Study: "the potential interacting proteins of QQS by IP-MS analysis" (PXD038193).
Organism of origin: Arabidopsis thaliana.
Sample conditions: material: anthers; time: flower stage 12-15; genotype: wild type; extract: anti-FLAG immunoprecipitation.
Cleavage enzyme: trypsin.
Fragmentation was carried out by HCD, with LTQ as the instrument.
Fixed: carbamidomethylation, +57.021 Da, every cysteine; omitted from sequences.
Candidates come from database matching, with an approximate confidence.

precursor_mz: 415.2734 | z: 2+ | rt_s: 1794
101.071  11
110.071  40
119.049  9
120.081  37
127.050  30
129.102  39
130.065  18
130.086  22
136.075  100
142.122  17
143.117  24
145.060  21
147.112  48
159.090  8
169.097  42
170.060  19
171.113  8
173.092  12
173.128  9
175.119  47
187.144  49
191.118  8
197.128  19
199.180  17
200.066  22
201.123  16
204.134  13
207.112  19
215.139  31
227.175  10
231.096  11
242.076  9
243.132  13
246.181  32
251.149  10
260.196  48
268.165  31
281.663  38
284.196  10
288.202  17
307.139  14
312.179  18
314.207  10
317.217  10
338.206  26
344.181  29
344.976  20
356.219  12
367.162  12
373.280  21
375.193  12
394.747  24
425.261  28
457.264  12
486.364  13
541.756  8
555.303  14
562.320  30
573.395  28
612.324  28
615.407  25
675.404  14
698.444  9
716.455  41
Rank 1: LTELILK - 90%; LETLIIK - 10%
More than one sequence is compatible with the scan.
Modified residues: none; Chemical formula: C39H72N8O11; Mass error: +0.2 ppm; Share of listed intensity explained: 31%; Cleavages seen: 6 of 6; Stretches of unproven order: none
Labelled peaks, assuming the first:
129.10: y1-H2O+
130.09: y1-NH3+
147.11: y1+
187.14: a2+
197.13: b2-H2O+
215.14: b2+
260.20: y2+
338.21: int(ELI-H2O)
344.18: b3+
356.22: int(ELI)
373.28: y3+
457.26: b4+
486.36: y4+
615.41: y5+
698.44: y6-H2O+
716.46: y6+